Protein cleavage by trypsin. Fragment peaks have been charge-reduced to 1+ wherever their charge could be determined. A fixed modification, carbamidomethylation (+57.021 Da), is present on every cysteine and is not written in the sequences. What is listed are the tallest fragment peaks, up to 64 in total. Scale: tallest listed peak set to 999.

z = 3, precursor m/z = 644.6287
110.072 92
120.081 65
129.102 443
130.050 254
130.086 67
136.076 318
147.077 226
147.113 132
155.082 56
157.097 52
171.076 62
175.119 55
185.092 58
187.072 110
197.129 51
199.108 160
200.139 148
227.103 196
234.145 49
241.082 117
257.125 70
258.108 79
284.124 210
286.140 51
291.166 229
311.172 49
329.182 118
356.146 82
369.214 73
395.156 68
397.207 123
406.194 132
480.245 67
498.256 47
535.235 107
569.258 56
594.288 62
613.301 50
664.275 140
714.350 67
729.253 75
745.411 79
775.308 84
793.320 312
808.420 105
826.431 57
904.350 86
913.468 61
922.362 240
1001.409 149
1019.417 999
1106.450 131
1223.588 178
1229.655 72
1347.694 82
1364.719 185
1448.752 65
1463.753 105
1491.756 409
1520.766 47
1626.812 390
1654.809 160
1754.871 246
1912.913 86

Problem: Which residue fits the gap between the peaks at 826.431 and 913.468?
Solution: A gap of 87.037 fits serine (S), residue mass 87.032.

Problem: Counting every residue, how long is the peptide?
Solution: A total of 18 residues.

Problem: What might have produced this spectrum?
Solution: AKEPGEITSPEEEEDGSK, probability 99%

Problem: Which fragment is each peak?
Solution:
129.102,y1-H2O
130.086,y1-NH3
147.113,y1
200.139,b2
234.145,y2
284.124,int(EPG)
286.140,int(TSP)
291.166,y3
311.172,b3-H2O
329.182,b3
356.146,int(PEE)
397.207,int(PGEI)
406.194,y4
498.256,int(PGEIT)
535.235,y5
594.288,b6-H2O
664.275,y6
729.253,int(PEEEED)
775.308,y7-H2O
793.320,y7
808.420,b8-H2O
826.431,b8
904.350,y8-H2O
913.468,b9
922.362,y8
1001.409,y9-H2O
1019.417,y9
1106.450,y10

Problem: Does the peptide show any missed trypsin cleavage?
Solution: n = 1; after K2.